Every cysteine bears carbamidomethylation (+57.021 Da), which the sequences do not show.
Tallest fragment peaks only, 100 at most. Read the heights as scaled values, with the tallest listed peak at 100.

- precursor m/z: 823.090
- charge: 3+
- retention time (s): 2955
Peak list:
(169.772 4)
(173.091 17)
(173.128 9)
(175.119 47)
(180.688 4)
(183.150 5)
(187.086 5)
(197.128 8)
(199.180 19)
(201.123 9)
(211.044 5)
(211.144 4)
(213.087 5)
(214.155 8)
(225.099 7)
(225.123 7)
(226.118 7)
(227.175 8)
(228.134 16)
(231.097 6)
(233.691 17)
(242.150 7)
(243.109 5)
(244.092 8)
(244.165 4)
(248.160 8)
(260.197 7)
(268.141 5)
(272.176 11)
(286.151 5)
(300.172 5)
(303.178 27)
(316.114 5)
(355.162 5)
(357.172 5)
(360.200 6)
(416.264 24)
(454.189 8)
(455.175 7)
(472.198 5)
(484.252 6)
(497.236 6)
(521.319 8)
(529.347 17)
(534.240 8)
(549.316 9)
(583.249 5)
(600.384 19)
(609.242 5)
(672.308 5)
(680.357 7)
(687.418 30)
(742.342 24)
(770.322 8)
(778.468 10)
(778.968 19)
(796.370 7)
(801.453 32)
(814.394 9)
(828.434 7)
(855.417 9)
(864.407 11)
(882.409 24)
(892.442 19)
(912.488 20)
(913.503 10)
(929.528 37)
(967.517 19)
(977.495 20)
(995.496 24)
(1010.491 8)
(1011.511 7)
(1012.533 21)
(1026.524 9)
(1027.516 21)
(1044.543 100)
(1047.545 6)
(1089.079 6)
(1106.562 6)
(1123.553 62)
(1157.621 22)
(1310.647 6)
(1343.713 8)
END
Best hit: ILNAHMDSLQWIDQNSALLQR at M+1 (confidence 90%)
Modified residues: none | Formula: C107H172N32O33S | Theoretical neutral mass: 2465.2485 Da | Share of listed intensity explained: 64% | Bond coverage: 16 of 20 | Protein: Nuclear pore glycoprotein p62 (NUP62, P37198) | Protein positions: 477-497 | Observed mass: 2466.248 Da (M+1 peak)
Labelled peaks: 173.128 is internal SL-CO; 175.119 is y(1)+; 199.180 is a(2)+; 201.123 is internal SL; 214.155 is internal LQ-CO; 227.175 is b(2)+; 228.134 is internal LN; 242.150 is internal LQ; 243.109 is internal QN; 244.092 is internal DQ; 272.176 is internal WI-CO; 286.151 is y(2)-NH3+; 300.172 is internal WI; 303.178 is y(2)+; 416.264 is y(3)+; 454.189 is internal NAHM; 455.175 is internal AHMD; 521.319 is a(5)+; 529.347 is y(4)+; 549.316 is b(5)+; 600.384 is y(5)+; 680.357 is b(6)+; 687.418 is y(6)+; 801.453 is y(7)+; 864.407 is b(8)-H2O+; 882.409 is b(8)+; 912.488 is y(8)-NH3+; 929.528 is y(8)+; 977.495 is b(9)-H2O+; 995.496 is b(9)+; 1026.524 is y(9)-H2O+; 1027.516 is y(9)-NH3+; 1044.543 is y(9)+; 1123.553 is b(10)+; 1157.621 is y(10)+; 1343.713 is y(11)+

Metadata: The biological material was derived from Homo sapiens. The sample: material: lung tissue; clinical group: lung squamous cell carcinoma tumor; method: label-free LC-MS/MS, Q Exactive, basic reversed-phase fractionation; fraction: bRPLC fraction 03. Digestion of the proteins employed trypsin. The technique used to fragment the peptides was HCD.